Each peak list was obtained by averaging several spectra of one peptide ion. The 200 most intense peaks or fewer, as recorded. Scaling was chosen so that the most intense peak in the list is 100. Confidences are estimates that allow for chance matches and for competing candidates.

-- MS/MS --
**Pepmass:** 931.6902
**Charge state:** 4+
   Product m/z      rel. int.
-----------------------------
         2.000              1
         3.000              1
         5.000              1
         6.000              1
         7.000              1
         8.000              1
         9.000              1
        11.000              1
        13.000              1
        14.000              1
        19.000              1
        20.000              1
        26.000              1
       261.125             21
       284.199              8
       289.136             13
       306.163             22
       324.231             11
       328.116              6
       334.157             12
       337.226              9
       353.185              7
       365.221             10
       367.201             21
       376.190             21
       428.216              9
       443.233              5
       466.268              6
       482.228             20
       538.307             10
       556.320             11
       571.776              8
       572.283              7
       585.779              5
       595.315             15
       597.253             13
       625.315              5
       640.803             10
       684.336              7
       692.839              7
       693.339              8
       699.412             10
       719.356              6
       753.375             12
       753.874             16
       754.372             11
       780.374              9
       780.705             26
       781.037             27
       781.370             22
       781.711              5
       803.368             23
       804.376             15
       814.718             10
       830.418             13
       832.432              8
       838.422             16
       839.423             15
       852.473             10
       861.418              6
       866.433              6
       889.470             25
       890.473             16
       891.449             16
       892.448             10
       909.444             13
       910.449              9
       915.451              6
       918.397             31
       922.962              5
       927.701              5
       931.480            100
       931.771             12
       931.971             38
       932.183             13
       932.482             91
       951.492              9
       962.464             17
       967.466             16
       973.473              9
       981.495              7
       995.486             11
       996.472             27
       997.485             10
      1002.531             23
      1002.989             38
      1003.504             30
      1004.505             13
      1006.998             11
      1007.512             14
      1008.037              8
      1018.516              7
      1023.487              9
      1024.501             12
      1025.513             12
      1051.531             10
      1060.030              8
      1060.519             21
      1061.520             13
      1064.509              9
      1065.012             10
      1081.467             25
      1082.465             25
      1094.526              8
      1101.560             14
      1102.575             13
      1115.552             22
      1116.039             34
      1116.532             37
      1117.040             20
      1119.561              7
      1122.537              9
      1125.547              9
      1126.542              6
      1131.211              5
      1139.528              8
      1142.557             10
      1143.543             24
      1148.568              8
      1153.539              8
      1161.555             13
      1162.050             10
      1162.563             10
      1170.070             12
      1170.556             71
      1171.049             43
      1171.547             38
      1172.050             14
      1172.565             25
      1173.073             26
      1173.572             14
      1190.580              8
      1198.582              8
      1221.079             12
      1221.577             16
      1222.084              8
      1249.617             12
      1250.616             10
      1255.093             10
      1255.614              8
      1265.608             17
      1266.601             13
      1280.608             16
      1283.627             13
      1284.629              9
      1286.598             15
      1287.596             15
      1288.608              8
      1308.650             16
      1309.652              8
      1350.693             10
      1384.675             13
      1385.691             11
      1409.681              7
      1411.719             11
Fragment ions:
- 367.201: y(3) +GYK
- 482.228: y(4) +D
- 597.253: y(5) +N(deam)
- 838.422: y(7) +IQ
- 909.444: y(8) +A
- 996.472: y(9) +S
- 1143.543: y(10) +F
- 1280.608: y(11) +H
- 640.803: y(11)^2
- 1006.998: y(18)^2
- 1064.509: y(19)^2 +D
- 780.705: y(21)^3 +PD
- 1221.079: y(22)^2 +T
- 334.157: b(2) +WF
- 1023.487: b(9)
- 1170.556: b(10) +F
- 585.779: b(10)^2
- 1283.627: b(11) +I
- 1384.675: b(12) +T
- 692.839: b(12)^2
- 891.449: y(8)-H2O
- 1125.547: y(10)-H2O
- 1161.555: y(21)-H2O^2
- 1153.539: b(10)-NH3
- 1265.608: b(11)-H2O
- 684.336: b(12)-NH3^2
- 306.163: a(2)
- 995.486: a(9)
- 1142.557: a(10)
- 328.116: internal PDD
- 428.216: internal AIQN(deam)
- 693.339: b(12)^2 isotope
- 781.037: y(21)^3 isotope
- 781.370: y(21)^3 2nd isotope
- 781.711: y(21)^3 3rd isotope
- 839.423: y(7) isotope
- 892.448: y(8)-H2O isotope
- 910.449: y(8) isotope
- 997.485: y(9) isotope
- 1007.512: y(18)^2 isotope
- 1065.012: y(19)^2 isotope
- 1126.542: y(10)-H2O isotope
- 1162.050: y(21)-H2O^2 isotope
- 1162.563: y(21)-H2O^2 2nd isotope
- 1171.547: b(10) isotope
- 1172.565: b(10) 2nd isotope
- 1173.572: b(10) 3rd isotope
- 1221.577: y(22)^2 isotope
- 1222.084: y(22)^2 2nd isotope
- 1266.601: b(11)-H2O isotope
- 1284.629: b(11) isotope
- 1385.691: b(12) isotope
Peptide: WFNADKGFGFITPDDGSKDVFVHFSAIQN(deam)DGYK
ID confidence: good
Calculated monoisotopic mass: 3722.7318 Da
Intensity explained: 35%
Cleavages seen: 15 of 32
Protein: Cold shock protein CspA (cspA, P0A9X9)
Residues: 11-43

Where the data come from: The sample derives from Escherichia coli. The peptide ions were fragmented by HCD.